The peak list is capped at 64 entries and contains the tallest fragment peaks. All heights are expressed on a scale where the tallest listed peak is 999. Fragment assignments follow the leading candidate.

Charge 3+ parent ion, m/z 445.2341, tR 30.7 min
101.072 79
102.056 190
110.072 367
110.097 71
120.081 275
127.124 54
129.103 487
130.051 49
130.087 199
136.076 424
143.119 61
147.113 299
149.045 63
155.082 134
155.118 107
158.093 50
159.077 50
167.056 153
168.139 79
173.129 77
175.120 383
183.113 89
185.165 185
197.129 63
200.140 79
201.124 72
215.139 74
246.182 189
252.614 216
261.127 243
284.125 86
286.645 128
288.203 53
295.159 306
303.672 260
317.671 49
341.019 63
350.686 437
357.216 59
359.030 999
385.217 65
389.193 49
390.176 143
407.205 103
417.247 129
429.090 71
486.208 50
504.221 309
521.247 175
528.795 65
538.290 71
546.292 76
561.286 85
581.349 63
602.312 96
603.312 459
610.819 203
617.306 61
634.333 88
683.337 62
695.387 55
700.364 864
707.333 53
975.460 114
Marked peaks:
- y(1), 175.120
- y(3), 417.247
- y(4), 546.292
- y(5), 603.312
- y(6), 700.364
- y(6)²⁺, 350.686
- b(1), 155.118
- b(3), 407.205
- b(4), 521.247
- b(4)²⁺, 261.127
- b(5), 634.333
- b(5)²⁺, 317.671
- y(1)-NH3, 158.093
- y(6)-NH3, 683.337
- b(3)-H2O, 389.193
- b(3)-NH3, 390.176
- b(4)-NH3, 504.221
- b(4)-NH3²⁺, 252.614
- b(5)-NH3, 617.306
- a(1), 127.124
- internal PG, 155.082
- internal PGE, 284.125
- Imm-E, 102.056
- Imm-H, 110.072
Candidate: [+26.0157]-KDHNIPGELER - 85%
Error: +1.4 ppm
Source protein: Myosin-10 (MYH10, P35580)
Protein positions: 206-216
Observed mass: 1332.680 Da
Order not shown by the fragments: D2-H3, L9-E10

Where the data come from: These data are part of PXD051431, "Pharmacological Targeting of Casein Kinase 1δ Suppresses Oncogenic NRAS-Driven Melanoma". Sample origin: Homo sapiens. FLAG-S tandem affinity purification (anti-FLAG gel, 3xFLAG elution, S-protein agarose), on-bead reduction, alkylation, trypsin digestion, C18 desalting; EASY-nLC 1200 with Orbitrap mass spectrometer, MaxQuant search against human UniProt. Conditions of this sample: strain: SK-MEL-103; material: cells; treatment: bait: FLAG-S-NRAS Q61R; extract: tandem affinity purification (anti-FLAG then S-protein). The peptides result from digestion with trypsin. Acquisition details: instrument Q Exactive, fragmentation HCD.